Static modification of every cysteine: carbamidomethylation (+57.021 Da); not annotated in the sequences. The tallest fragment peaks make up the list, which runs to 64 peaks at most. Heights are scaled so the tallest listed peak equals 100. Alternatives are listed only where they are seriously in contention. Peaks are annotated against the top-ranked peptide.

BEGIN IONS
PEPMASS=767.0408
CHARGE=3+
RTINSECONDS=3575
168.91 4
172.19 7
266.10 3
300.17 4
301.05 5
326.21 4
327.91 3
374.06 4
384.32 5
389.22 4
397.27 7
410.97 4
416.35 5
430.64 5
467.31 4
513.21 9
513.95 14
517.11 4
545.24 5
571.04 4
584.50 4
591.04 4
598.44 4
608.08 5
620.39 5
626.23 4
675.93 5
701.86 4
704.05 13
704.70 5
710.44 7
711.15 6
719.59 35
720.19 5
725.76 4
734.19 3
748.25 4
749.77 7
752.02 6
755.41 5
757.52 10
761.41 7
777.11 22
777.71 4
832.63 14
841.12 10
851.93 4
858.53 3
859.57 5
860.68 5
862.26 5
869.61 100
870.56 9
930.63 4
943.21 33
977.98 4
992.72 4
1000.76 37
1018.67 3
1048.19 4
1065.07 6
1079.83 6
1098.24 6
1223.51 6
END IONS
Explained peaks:
416.35	y3
675.93	y12^2
719.59	y13^2
777.11	y14^2
841.12	y15^2
869.61	y16^2
943.21	y17^2
1000.76	y18^2
172.19	b2
300.17	b3
862.26	b8
704.05	y19-H2O^3
545.24	b5-NH3
513.21	y4-H2O or y9^2
Peptide call: NGQDFGQDSPLDVARPADLQR (prob. 0.99)
Modifications: none
Chemical formula: C96H151N31O35
Calculated monoisotopic mass: 2298.0989 Da
Mass error: +0.7 ppm
Cleavages seen: 9 of 20
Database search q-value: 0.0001
Protein: Uncharacterized protein (BK022_24945, A0A1S1P052)
Location: 20-40
Order not shown by the fragments: N1-G2, P10-D18, L19-R21

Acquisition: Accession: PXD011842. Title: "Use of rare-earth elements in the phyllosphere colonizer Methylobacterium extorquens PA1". The sample originates from Methylorubrum extorquens PA1. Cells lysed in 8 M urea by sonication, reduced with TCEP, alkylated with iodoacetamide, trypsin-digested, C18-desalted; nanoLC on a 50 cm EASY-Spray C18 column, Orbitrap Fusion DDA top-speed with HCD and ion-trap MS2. Sample conditions: strain: PA1; material: bacterial cells; setting: in planta (Arabidopsis thaliana phyllosphere). Digest: trypsin. Fragmentation was carried out by HCD, with Orbitrap Fusion as the instrument. Low-resolution MS/MS; allow 0.5 m/z on fragment masses.